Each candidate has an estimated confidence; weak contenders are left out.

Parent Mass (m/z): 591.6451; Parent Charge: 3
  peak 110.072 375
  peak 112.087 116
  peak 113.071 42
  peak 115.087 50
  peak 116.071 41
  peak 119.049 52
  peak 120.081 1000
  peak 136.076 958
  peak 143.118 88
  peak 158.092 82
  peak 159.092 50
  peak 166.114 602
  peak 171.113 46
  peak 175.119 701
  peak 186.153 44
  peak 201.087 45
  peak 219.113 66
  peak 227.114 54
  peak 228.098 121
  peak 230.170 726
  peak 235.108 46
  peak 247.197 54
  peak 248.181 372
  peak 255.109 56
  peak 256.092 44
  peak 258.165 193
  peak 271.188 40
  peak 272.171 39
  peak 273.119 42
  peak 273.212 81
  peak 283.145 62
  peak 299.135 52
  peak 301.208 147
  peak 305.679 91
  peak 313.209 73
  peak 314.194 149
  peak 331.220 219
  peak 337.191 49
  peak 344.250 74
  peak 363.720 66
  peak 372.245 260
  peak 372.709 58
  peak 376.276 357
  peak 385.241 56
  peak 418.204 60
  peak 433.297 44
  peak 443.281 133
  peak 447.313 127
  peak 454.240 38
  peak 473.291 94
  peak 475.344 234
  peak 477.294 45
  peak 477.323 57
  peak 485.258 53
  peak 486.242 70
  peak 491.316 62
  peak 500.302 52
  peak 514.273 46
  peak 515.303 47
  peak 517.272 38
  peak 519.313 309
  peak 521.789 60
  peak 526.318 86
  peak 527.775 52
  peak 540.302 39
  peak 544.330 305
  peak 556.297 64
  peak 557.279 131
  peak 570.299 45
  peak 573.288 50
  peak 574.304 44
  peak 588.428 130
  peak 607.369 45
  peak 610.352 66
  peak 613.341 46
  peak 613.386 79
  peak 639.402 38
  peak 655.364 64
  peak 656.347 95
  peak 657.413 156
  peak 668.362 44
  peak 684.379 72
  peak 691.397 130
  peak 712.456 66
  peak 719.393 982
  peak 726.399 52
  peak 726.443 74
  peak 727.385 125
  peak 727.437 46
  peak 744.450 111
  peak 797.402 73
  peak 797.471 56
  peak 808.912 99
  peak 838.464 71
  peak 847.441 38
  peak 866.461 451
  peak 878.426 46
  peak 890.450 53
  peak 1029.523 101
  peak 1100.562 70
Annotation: {"112.087": "imm R-NH3", "120.081": "imm F", "136.076": "imm Y", "143.118": "internal-AV-CO", "158.092": "y1-NH3", "166.114": "y2(2+)", "171.113": "internal-AV", "175.119": "y1", "201.087": "internal-AE", "219.113": "internal-AF", "230.170": "whole tag", "235.108": "internal-YA", "273.212": "a1", "301.208": "b1", "313.209": "y2-H2O", "314.194": "y2-NH3", "331.220": "y2", "337.191": "y6(2+)", "344.250": "a2", "372.245": "b2", "372.709": "y7(2+)", "454.240": "y8(2+)", "485.258": "y4-H2O", "486.242": "y4-NH3", "491.316": "a3", "519.313": "b3", "527.775": "y9(2+)", "556.297": "y5-H2O", "557.279": "y5-NH3", "574.304": "y5", "655.364": "y6-H2O", "656.347": "y6-NH3", "691.397": "a5", "719.393": "b5", "726.399": "y7-H2O", "727.385": "y7-NH3", "838.464": "a6", "866.461": "b6", "890.450": "y8-NH3", "1029.523": "b7", "1100.562": "b8"}
Rank 1: [TMT6plex]-AAFAEFYAVAGDRR (99%)
PTMs: a TMT 6/10/11-plex tag on the N-terminus
Share of listed intensity explained: 62%
Bonds covered: 10 of 13
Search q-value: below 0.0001
From protein: Creatininase (Synpcc7942_0665, Q31QH2)
Protein positions: 119-132
Protein's organism: Synechococcus elongatus
Observed mass: 1771.913 Da
Order not fixed by the main ion series: A4-E5, A10-D12

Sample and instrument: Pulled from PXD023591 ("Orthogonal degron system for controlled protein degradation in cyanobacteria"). Species: Synechococcus elongatus PCC 7942 = FACHB-805. Sample conditions: strain: PCC 7942; method: TMT labelling, nanoLC-MS/MS Q Exactive HF-X, HCD DDA; mixed conditions: uninduced, 2 h induced, 4 h induced degron system (3 replicates each). The sample was digested using trypsin.